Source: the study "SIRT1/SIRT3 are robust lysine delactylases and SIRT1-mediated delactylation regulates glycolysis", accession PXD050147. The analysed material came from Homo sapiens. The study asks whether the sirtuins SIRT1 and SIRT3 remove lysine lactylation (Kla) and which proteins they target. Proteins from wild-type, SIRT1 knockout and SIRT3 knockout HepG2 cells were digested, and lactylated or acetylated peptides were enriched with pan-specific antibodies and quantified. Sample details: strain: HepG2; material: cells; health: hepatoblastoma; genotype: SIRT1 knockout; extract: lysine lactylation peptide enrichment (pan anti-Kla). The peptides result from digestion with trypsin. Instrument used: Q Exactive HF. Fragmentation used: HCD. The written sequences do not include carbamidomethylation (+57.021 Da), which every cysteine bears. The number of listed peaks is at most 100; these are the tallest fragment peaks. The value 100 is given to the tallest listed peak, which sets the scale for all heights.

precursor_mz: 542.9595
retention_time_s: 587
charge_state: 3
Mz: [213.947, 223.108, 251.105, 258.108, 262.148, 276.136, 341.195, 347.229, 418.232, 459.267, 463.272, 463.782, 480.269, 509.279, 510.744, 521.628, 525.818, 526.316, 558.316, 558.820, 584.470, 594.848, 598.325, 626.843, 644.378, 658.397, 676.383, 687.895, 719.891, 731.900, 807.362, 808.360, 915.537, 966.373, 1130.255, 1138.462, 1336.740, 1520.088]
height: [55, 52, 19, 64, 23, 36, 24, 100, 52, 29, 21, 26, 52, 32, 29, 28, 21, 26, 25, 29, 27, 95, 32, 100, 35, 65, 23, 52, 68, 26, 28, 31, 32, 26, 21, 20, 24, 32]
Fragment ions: b3-H2O 258.108, y2 347.229, y8(2+) 480.269, y13(3+) 509.279, p-CH4SO(3+) 521.628, y9-CH4SO(2+) 526.316, y9(2+) 558.316, y9(2+) M+1 558.820, y10-CH4SO(2+) 594.848, y10(2+) 626.843, y11-CH4SO(2+) 644.378, y11(2+) 676.383, y12-CH4SO(2+) 687.895, y12(2+) 719.891
ID: TSSVHRPPAM[+15.9949]TVKK[+72.0211] (20%); else TSSVHRPPAM[+15.9949]TVK[+72.0211]K (15%)
The peaks do not settle the modification site.